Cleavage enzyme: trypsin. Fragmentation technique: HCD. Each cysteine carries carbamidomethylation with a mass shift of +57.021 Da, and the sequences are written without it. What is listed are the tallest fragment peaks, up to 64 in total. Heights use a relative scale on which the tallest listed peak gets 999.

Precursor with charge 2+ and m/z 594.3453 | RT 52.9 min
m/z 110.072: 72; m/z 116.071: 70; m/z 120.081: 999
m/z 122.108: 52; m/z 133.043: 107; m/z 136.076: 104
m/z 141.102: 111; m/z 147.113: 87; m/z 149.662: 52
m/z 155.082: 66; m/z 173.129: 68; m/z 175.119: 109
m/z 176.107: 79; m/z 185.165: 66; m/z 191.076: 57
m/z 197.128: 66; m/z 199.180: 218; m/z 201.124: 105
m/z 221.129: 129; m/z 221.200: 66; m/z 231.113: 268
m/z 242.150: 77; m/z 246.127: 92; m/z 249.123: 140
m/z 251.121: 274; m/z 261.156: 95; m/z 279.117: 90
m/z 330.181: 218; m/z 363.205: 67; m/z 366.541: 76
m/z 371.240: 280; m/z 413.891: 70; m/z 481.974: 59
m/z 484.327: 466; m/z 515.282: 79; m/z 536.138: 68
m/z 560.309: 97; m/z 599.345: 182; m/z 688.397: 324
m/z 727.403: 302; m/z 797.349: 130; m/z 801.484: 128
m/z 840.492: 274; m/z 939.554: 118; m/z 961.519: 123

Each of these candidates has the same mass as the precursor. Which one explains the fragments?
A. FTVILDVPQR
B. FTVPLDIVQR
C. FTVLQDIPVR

Option C: FTVLQDIPVR.

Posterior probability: 99%
What each peak is: 120.081 = immonium F, 173.129 = int. TV-28, 175.119 = y1, 197.128 = int. PV, 201.124 = int. TV, 221.129 = a2, 231.113 = b2-18, 242.150 = int. LQ, 249.123 = b2, 330.181 = b3-18, 371.240 = y3, 484.327 = y4, 599.345 = y5, 727.403 = y6, 840.492 = y7, 939.554 = y8